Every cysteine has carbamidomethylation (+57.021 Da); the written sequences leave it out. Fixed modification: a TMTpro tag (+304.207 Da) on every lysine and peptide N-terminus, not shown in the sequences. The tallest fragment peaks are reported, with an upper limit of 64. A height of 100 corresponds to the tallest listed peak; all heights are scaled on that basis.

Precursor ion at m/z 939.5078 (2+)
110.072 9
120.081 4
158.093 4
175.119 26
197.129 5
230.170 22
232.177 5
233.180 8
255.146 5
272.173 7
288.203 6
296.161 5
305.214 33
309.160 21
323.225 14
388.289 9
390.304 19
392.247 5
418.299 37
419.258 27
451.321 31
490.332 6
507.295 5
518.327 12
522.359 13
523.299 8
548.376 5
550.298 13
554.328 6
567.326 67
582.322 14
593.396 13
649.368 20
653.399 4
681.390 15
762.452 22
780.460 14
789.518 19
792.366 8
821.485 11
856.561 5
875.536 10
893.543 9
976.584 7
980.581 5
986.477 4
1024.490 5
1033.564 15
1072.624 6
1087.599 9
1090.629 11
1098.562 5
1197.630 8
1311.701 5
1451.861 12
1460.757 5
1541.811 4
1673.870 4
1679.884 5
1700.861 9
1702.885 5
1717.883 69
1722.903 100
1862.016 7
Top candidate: NYVVLSW(+15.99)EPPTPR
Chance of being right: 75%
Interpreted peaks: y1-NH3+ (158.093), y1+ (175.119), y2-NH3+ (255.146), y2+ (272.173), internal-PPT (296.161), cleaved tag (305.214), b1+ (419.258), y5-NH3+ (550.298), a2+ (554.328), y5+ (567.326), b2+ (582.322), a3+ (653.399), b3+ (681.390), b4-H2O+ (762.452), b4+ (780.460), b5-H2O+ (875.536), b5+ (893.543), b6+ (980.581), y9+ (1098.562), y10+ (1197.630), b8+ (1311.701)

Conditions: The sample originates from Homo sapiens. Digestion enzyme: trypsin. Source instrument: Q Exactive HF-X. Fragment m/z values are singly charged equivalents where a charge could be assigned, and as recorded otherwise.